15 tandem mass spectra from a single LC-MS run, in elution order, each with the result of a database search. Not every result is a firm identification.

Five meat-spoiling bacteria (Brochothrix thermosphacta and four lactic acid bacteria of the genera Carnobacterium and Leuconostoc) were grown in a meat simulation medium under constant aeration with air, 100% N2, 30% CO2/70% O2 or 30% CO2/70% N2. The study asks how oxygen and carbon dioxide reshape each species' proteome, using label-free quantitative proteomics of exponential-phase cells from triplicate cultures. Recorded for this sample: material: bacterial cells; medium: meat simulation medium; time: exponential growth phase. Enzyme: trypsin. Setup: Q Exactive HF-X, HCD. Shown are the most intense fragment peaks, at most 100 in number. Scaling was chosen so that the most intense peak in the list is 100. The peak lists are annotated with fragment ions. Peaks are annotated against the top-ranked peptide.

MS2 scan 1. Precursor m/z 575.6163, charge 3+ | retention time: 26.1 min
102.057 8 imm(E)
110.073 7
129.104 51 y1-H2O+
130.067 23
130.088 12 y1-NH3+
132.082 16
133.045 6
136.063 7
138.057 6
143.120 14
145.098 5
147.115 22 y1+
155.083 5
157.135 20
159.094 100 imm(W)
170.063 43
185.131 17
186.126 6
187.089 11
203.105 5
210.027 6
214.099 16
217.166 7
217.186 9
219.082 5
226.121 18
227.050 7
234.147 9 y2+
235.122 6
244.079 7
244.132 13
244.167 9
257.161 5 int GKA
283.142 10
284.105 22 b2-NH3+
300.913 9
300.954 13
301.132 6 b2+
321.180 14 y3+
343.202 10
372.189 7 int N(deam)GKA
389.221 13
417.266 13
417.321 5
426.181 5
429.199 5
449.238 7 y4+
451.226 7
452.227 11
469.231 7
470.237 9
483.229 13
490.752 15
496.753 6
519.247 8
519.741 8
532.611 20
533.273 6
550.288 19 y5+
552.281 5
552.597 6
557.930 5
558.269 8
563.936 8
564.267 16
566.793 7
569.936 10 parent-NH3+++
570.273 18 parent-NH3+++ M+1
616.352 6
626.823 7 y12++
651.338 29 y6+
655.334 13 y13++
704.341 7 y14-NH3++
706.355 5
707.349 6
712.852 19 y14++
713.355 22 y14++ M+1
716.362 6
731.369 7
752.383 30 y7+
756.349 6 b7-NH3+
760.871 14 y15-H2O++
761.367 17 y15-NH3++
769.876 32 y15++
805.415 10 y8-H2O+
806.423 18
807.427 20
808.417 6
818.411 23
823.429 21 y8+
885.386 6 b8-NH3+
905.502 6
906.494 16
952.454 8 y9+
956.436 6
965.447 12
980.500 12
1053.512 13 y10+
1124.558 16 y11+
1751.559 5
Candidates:
  WNN(deam)GKATEATTTQSSK (prob. 90%)
Modified residues: deamidation on N3
Cleavages seen: 15 of 15

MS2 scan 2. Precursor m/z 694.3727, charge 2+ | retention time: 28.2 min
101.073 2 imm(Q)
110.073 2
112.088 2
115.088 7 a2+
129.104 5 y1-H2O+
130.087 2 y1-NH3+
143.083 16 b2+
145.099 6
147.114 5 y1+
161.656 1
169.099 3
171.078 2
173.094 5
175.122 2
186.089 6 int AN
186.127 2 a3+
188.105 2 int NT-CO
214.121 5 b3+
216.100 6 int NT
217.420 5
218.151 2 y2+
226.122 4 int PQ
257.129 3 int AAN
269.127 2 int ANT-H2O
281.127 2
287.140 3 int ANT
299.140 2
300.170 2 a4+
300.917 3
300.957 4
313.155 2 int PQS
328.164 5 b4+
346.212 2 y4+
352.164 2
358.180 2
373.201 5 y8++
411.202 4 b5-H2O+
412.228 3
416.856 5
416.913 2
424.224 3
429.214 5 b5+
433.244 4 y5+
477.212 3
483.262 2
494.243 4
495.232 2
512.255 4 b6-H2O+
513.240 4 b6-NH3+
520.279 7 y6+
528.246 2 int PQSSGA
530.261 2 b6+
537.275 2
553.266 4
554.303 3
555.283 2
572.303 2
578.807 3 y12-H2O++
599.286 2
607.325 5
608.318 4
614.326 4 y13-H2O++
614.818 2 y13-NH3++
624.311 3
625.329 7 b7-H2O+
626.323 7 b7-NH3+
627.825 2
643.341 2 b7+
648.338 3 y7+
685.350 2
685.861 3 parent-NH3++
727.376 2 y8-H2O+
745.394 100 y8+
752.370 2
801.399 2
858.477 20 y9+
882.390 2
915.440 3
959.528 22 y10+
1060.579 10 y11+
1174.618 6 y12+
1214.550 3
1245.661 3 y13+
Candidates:
  AAANTTLPQSSGAAK (prob. 75%)

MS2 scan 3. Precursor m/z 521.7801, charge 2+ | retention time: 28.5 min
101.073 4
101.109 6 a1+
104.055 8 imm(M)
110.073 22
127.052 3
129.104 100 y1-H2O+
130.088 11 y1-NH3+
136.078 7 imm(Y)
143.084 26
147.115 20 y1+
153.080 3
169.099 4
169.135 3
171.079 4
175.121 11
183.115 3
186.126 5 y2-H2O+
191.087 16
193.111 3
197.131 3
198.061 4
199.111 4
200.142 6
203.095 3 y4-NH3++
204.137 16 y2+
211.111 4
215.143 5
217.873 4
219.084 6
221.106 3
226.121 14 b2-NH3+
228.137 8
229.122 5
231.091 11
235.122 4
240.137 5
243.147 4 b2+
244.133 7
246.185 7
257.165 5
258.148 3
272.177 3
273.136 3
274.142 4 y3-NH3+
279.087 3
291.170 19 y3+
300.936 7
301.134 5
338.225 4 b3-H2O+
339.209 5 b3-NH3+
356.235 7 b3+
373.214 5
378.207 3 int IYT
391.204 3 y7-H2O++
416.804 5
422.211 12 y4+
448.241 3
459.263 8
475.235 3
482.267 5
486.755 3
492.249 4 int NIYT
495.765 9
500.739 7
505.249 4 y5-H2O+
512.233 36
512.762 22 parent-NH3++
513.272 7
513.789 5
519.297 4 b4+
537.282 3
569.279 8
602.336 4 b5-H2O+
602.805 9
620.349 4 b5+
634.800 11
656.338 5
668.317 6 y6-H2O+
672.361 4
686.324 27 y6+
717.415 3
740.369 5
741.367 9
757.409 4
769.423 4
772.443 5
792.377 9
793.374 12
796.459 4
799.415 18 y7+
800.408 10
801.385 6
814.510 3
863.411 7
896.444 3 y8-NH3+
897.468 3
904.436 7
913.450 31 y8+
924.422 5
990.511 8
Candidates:
  KNIYTMSGK at M+1 (prob. 99%)
Modified residues: none
Cleavages seen: 8 of 8
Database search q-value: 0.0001

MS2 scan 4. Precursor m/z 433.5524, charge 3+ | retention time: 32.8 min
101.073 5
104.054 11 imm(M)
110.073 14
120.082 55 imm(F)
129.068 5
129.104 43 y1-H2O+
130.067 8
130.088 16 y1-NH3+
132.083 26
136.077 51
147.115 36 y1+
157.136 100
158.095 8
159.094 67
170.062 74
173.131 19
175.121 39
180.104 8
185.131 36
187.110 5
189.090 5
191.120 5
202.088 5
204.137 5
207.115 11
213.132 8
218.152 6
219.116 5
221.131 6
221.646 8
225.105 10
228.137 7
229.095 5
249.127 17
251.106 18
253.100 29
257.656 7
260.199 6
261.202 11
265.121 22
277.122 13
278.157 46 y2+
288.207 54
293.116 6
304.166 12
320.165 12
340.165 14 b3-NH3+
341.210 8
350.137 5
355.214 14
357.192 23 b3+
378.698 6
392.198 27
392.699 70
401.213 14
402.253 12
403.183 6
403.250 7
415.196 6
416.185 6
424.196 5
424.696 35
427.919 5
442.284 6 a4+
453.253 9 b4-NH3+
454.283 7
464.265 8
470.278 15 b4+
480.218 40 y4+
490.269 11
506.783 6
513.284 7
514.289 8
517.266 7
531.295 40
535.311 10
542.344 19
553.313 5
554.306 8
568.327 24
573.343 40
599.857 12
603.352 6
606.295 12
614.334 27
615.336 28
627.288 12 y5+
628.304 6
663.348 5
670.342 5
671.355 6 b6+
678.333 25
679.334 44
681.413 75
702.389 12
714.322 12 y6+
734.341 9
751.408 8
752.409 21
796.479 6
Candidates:
  KNNINSFSDMK at M+1 (prob. 99%)
Modified residues: none
Cleavages seen: 7 of 10
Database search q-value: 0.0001

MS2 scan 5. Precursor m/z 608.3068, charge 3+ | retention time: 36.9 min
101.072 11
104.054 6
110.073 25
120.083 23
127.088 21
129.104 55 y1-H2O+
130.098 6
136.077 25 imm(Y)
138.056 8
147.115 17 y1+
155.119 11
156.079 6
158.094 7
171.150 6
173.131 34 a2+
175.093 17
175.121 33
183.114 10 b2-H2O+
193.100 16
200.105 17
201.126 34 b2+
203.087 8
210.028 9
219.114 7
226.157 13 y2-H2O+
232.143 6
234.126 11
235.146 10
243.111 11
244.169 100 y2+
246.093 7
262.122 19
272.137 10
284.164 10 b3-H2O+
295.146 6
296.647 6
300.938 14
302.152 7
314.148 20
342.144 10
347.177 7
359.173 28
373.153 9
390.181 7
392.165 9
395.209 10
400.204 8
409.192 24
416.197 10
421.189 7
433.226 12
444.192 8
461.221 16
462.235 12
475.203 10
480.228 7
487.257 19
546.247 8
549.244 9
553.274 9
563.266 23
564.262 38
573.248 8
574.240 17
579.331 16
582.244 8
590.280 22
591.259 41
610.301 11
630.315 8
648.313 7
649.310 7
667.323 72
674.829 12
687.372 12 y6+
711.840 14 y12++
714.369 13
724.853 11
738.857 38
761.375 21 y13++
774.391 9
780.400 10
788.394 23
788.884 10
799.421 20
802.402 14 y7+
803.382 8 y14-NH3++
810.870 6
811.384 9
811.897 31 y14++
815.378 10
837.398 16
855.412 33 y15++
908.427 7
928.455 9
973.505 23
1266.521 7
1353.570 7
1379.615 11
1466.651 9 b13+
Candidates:
  LSTVDRDYAN(deam)SNEIPK (prob. 95%)
Modified residues: deamidation on N10
Cleavages seen: 9 of 15
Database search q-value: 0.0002

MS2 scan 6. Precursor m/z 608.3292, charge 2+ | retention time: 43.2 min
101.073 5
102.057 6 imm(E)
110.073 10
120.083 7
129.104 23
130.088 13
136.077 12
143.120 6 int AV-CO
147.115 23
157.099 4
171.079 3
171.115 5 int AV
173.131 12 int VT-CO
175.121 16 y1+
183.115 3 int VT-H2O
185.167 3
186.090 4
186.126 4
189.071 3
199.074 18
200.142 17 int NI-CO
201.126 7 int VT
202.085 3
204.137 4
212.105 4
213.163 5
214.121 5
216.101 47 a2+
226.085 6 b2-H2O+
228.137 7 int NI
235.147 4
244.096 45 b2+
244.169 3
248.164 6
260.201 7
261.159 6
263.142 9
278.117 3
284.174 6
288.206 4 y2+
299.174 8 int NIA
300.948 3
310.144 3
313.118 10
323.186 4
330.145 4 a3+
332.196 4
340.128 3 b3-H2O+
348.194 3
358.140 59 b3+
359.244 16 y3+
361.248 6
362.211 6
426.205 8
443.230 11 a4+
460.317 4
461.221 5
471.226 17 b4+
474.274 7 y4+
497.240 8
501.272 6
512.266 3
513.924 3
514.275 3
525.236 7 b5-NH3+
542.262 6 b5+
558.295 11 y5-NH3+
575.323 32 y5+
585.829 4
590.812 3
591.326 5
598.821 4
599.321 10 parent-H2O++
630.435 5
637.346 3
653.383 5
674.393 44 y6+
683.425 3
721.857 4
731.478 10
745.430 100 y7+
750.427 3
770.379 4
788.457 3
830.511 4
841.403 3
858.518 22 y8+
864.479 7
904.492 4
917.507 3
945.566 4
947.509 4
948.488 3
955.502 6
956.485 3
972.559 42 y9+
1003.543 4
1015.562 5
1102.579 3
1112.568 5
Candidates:
  (cam)-GENIAVTDALR (prob. 50%)
  GE(cam)NIAVTDALR (prob. 20%)

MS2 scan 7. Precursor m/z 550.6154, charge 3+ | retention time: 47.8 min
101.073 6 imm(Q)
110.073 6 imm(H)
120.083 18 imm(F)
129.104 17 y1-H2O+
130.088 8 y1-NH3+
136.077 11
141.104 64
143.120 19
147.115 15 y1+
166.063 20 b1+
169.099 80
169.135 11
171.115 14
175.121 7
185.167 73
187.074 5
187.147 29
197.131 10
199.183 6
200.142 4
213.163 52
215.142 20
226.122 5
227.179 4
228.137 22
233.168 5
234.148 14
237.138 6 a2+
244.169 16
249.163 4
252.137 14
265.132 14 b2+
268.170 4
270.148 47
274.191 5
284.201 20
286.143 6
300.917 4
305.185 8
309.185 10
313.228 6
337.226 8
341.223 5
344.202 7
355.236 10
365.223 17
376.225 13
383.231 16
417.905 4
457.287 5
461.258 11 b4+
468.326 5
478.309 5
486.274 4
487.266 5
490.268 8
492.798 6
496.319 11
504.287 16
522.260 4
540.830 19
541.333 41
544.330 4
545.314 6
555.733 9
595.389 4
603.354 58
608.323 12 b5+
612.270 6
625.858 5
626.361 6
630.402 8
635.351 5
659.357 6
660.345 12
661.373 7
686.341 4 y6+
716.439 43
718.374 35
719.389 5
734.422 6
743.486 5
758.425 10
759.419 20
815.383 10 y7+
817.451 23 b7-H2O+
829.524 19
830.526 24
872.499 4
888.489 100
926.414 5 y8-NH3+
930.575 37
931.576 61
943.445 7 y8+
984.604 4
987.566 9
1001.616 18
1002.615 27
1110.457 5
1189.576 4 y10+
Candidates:
  (fo)-HVPVFVQEDMVGHK (prob. 40%)

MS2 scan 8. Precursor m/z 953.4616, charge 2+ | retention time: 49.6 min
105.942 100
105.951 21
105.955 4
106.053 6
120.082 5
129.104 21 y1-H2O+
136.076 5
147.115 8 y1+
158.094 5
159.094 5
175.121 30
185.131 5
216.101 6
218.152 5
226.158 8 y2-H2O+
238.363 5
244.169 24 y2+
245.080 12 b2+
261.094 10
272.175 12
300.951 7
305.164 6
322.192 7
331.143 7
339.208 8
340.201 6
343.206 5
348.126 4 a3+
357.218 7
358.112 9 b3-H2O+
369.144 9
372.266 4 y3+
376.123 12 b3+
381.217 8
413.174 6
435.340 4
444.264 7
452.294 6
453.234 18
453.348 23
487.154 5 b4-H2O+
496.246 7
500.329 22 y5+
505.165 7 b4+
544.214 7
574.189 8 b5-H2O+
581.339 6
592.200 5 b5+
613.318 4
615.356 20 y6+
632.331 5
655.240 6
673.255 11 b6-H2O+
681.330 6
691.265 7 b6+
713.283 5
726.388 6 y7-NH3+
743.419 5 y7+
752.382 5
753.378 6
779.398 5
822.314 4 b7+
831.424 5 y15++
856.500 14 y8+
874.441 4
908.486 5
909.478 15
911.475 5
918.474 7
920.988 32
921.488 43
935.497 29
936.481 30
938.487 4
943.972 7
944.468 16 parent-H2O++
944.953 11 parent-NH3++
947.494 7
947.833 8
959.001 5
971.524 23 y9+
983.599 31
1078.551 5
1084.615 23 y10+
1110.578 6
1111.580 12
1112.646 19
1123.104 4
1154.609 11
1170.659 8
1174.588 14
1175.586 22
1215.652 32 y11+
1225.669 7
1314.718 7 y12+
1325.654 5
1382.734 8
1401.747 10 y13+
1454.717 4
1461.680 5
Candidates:
  EDMESVMLDIQN(deam)GAKPK (prob. 99%)
Modified residues: deamidation on N12
Cleavages seen: 14 of 16
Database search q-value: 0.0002

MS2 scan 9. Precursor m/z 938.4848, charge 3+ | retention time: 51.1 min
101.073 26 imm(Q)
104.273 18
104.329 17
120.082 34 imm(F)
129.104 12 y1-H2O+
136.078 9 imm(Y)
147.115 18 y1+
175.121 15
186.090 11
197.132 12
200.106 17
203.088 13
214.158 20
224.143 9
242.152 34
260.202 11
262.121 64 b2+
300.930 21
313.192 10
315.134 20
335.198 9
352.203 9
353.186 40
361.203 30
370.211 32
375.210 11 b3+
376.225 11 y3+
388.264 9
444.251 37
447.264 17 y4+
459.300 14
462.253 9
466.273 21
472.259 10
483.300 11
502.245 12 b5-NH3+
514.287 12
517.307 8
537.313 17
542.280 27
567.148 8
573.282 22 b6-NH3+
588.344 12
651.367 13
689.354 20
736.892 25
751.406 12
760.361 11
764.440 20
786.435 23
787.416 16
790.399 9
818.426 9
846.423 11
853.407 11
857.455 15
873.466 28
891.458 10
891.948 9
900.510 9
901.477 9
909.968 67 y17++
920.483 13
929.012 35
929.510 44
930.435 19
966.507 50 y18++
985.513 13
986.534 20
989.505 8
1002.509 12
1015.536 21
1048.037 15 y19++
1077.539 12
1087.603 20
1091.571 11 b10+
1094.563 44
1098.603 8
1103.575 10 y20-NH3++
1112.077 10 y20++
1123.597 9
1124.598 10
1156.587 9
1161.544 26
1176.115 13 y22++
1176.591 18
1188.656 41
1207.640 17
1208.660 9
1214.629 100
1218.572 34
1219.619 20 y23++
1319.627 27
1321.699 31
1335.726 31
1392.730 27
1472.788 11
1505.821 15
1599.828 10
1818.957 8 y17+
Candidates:
  FNLSGAQYLPTSDDSDKSVQLVATQK at M+1 (prob. 90%)
Modified residues: none
Cleavages seen: 11 of 25
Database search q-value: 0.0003

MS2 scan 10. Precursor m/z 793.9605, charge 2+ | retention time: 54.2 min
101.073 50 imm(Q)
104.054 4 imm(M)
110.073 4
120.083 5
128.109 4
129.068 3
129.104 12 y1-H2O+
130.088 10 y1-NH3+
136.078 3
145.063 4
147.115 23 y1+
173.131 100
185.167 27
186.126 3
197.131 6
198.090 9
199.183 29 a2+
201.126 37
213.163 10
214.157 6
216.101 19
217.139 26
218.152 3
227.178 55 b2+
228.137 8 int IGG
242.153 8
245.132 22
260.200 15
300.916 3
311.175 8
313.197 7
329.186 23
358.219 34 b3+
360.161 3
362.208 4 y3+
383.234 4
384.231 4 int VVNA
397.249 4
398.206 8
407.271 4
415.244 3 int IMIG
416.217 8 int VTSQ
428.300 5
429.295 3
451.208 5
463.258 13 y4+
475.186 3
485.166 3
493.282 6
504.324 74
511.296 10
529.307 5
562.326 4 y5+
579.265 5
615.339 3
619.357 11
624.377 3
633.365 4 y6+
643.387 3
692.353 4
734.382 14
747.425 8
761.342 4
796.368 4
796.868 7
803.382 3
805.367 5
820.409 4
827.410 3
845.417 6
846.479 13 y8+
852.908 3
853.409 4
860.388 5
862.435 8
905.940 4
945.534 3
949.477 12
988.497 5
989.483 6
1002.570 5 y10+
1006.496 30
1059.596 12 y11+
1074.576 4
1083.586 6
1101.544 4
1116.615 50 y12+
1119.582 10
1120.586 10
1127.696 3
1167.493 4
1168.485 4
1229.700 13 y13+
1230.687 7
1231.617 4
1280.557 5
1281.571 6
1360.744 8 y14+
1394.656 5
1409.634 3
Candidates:
  LIMIGGGVVNAVTSQK (prob. 99%)
Modified residues: none
Cleavages seen: 11 of 15
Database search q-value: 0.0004
Cleavage: one end was not made by the enzyme

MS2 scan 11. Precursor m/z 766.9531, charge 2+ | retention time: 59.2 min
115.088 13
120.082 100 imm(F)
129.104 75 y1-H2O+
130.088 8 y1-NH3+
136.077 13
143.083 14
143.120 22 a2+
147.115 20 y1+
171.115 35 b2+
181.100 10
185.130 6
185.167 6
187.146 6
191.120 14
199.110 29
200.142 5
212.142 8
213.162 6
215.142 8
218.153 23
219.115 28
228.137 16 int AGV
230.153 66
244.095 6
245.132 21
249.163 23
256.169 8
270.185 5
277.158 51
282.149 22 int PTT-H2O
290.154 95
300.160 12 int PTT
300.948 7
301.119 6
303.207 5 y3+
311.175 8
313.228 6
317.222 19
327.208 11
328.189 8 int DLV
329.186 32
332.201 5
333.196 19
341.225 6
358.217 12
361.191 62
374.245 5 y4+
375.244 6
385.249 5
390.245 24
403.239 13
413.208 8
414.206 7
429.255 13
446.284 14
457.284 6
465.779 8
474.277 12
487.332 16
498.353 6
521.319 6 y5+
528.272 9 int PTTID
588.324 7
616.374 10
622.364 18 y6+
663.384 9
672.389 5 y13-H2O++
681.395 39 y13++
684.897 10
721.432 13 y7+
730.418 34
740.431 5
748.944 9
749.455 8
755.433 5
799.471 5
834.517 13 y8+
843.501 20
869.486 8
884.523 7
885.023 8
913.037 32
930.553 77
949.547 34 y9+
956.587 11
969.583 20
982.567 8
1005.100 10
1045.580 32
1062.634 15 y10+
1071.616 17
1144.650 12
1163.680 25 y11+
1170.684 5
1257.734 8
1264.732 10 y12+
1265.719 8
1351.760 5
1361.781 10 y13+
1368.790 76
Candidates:
  AVPTTIDLVTFAGVK at M+1 (prob. 99%)
Modified residues: none
Cleavages seen: 12 of 14
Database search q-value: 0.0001

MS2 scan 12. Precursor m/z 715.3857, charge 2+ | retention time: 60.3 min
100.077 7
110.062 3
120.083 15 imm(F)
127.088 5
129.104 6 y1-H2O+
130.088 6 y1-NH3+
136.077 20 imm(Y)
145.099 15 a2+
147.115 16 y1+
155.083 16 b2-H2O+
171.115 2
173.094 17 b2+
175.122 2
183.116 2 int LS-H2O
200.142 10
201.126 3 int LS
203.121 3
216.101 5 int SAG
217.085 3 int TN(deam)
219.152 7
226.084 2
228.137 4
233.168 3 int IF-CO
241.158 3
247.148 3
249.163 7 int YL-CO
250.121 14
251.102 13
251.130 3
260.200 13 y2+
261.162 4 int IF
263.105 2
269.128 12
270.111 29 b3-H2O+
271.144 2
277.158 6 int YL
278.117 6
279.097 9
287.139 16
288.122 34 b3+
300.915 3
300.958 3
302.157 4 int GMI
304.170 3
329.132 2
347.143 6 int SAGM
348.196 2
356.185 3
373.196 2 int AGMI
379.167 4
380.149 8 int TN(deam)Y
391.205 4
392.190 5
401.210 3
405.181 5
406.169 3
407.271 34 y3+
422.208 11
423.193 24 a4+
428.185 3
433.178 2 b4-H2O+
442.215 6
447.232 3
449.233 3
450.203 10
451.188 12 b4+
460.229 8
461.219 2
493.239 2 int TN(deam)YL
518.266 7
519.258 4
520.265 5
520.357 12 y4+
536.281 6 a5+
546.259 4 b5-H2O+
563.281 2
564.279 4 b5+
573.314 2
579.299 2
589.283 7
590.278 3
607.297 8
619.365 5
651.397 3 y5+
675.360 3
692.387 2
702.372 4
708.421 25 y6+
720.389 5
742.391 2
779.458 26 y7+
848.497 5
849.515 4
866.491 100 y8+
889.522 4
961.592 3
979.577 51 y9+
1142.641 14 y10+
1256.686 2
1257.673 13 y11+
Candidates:
  ATN(deam)YLSAGMIFLK (prob. 65%)
  ATNYLSAGMIFLK at M+1 (prob. 35%)

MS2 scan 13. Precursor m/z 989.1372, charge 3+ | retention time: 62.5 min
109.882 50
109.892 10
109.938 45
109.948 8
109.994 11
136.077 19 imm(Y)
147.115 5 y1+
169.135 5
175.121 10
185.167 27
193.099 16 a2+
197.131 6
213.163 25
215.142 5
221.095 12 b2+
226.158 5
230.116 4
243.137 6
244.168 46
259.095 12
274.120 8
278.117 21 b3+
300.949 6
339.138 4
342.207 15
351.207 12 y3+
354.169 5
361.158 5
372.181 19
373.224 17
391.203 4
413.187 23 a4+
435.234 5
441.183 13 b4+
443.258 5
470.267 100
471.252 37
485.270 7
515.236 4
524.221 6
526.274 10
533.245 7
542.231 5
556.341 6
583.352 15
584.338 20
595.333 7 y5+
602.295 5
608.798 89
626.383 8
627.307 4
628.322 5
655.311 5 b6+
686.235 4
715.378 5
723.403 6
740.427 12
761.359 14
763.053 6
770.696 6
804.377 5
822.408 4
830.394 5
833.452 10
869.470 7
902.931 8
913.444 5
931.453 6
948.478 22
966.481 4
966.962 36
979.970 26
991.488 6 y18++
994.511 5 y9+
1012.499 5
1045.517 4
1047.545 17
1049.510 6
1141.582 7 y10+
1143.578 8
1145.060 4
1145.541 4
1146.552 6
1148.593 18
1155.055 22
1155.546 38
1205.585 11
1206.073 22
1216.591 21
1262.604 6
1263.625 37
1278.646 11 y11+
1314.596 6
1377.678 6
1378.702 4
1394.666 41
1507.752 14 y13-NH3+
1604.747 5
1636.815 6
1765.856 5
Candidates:
  GYGYITPDDGGEDVFVHFNGIDMIGFK at M+2 (prob. 90%)
Modified residues: none
Cleavages seen: 11 of 26
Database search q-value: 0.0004
Protein match: Cold shock protein (C122C_0348, A0A9Q3SXG9)

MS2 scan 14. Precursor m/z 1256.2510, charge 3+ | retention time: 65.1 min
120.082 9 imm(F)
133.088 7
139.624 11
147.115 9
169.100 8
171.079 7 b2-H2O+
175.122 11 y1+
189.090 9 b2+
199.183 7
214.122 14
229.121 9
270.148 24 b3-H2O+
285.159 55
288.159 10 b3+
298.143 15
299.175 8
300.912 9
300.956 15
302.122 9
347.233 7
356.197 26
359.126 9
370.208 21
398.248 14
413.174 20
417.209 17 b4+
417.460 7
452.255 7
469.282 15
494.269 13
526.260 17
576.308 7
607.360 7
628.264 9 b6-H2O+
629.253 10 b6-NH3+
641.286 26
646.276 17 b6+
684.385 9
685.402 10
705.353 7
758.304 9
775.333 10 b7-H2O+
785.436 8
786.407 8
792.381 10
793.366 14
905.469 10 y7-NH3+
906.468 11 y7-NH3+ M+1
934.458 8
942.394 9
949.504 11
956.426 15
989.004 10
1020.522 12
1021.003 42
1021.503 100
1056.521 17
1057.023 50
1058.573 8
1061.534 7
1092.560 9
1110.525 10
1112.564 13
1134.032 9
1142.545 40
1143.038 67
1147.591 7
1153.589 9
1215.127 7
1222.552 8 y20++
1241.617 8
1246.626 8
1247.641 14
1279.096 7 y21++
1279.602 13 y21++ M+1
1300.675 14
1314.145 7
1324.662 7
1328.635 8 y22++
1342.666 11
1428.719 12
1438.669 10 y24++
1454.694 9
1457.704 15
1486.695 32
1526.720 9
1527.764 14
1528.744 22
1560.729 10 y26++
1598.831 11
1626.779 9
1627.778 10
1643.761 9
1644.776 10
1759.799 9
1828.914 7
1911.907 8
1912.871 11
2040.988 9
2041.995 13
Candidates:
  TSVENDFPGYVLVEMATPHDYN(deam)M(ox)TDEAWYVVR at M+1 (prob. 55%)
  TSVENDFPGYVLVEMATPHDYNM(ox)TDEAWYVVR at M+2 (prob. 5%)

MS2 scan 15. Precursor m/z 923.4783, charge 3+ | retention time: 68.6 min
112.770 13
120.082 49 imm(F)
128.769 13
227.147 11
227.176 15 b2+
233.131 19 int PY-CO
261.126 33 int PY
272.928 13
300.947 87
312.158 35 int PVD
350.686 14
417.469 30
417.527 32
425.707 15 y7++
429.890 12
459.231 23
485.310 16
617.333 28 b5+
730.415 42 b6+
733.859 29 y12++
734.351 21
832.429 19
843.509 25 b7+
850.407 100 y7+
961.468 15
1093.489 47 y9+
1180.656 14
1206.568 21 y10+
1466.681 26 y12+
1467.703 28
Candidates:
  LIFNEILPVDFPYINEPSEENFK at M+1 (prob. 90%)
Modified residues: none
Cleavages seen: 8 of 22
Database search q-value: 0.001
Protein match: DNA-directed RNA polymerase subunit beta' (rpoC, A0A9Q3SUC4)